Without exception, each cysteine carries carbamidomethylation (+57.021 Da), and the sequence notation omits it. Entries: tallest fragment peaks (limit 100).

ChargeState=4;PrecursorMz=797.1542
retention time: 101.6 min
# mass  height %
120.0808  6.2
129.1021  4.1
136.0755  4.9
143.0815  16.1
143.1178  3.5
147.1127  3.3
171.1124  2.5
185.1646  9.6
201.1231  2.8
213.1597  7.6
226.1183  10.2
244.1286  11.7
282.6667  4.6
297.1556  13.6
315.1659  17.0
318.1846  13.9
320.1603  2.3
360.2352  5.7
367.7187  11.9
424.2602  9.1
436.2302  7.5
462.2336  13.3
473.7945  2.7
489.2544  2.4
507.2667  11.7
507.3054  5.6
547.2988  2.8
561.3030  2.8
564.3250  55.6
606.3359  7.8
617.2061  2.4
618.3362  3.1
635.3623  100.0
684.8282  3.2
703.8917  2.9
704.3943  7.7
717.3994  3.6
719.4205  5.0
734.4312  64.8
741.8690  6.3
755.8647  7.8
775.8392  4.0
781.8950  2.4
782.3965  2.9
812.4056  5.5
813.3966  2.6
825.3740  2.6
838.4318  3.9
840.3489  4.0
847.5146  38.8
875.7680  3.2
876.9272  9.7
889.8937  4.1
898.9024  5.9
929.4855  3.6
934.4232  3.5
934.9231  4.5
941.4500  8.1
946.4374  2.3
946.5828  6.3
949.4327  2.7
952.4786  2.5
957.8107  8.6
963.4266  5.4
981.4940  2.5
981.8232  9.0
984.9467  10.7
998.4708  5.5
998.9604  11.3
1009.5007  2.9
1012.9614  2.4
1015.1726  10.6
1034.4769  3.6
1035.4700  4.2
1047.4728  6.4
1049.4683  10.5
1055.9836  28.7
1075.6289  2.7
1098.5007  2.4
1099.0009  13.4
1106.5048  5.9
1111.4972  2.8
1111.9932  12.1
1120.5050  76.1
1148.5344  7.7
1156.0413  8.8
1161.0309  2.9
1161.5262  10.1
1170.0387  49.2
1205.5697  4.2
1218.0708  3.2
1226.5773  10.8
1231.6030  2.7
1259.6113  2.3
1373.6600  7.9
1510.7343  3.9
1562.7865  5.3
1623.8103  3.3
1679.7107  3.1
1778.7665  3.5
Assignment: (carb)-VTAFVPRDGCLNHIEENDEVLVAGFGRK
Certainty: probable
Modified residues: carbamylation on the N-terminus; Molecular formula: C138H217N41O44S; Calculated mass: 3184.5724 Da; Precursor error: +4.8 ppm; Bond coverage: 22 of 27; Protein: Small ribosomal subunit protein uS12 (LOC113494599, A0A7E5VKI7); Residues: 81-108; Organism: Trichoplusia ni; Precursor neutral mass: 3184.588 Da
Assignments:
120.0808 immonium F
129.1021 y1-18
143.0815 b1
143.1178 internal VA-28
147.1127 y1
171.1124 internal VA
185.1646 internal VL-28
213.1597 internal VL
226.1183 b2-18
244.1286 b2
282.6667 y5^2
297.1556 b3-18
315.1659 b3
318.1846 y6^2
320.1603 internal TAF
360.2352 y3
367.7187 y7^2
424.2602 y8^2
462.2336 b4
473.7945 y9^2
507.3054 y4
547.2988 y5-17
561.3030 b5
564.3250 y5
618.3362 y6-17
635.3623 y6
717.3994 y7-17
734.4312 y7
755.8647 b13^2
781.8950 y14^2
782.3965 y14^2 M+1
812.4056 b14^2
838.4318 y15^2
847.5146 y8
875.7680 y23^3
876.9272 b15^2
929.4855 b8
941.4500 b16^2
946.5828 y9
957.8107 y25^3
981.4940 y26^3
998.4708 b17^2
1015.1726 y27^3
1047.4728 b18-17^2
1055.9836 b18^2
1075.6289 y10
1111.4972 b19-18^2
1111.9932 b19-17^2
1120.5050 b19^2
1161.0309 b20-18^2
1161.5262 b20-17^2
1170.0387 b20^2
1218.0708 b21-17^2
1226.5773 b21^2
1259.6113 b11
1373.6600 b12
1510.7343 b13
1562.7865 y14
1623.8103 b14

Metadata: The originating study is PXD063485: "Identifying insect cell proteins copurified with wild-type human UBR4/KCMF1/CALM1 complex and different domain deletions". The biological material was derived from Trichoplusia ni. Recorded for this sample: strain: High Five cells; material: purified recombinant human UBR4/KCMF1/CALM1 complex with copurified insect proteins; extract: HisTrap affinity and size-exclusion purification. Enzymatic digestion was performed using trypsin. Which instrument and fragmentation? Orbitrap Exploris 480 and HCD.